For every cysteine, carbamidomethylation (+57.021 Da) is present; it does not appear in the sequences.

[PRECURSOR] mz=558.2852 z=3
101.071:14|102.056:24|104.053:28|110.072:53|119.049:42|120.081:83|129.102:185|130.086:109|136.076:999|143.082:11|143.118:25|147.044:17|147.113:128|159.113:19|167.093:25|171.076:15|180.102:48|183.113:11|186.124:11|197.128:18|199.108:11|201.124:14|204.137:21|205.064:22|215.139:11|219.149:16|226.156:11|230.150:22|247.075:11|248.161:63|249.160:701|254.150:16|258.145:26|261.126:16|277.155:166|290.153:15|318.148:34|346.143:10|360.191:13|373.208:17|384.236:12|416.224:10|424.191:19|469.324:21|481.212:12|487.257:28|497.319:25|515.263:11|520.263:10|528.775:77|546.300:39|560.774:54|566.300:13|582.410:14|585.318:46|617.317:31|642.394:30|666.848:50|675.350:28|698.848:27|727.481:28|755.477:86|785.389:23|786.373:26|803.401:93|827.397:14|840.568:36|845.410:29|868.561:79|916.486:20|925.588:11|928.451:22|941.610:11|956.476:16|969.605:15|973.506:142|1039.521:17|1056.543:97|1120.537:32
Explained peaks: 147.113 -> y1 | 546.300 -> y4 | 803.401 -> y6 | 916.486 -> y7 | 973.506 -> y8 | 487.257 -> y8^2 | 1120.537 -> y9 | 560.774 -> y9^2 | 617.317 -> y10^2 | 698.848 -> y11^2 | 277.155 -> b2 | 129.102 -> y1-H2O | 130.086 -> y1-NH3 | 258.145 -> y2-H2O | 785.389 -> y6-H2O | 786.373 -> y6-NH3 | 956.476 -> y8-NH3 | 1056.543 -> y9-CH4SO | 528.775 -> y9-CH4SO^2 | 585.318 -> y10-CH4SO^2 | 666.848 -> y11-CH4SO^2 | 249.160 -> a2 | 205.064 -> int M[+15.9949]G | 261.126 -> int IM[+15.9949] | 318.148 -> int IM[+15.9949]G | 424.191 -> int YIM[+15.9949] | 481.212 -> int YIM[+15.9949]G | 101.071 -> Q immonium | 102.056 -> E immonium | 104.053 -> M immonium | 136.076 -> Y immonium
Possible peptides:
1) YIYIM[+15.9949]GIQERNEK	99%
Modified residues: oxidation on M5; Mass error: +2.8 ppm; Taxon: Mus musculus; Neutral mass: 1671.834 Da

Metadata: Species: Mus musculus. Conditions of this sample: fraction: SAX fraction pH 3. Digestion: trypsin. Fragmentation was done with HCD.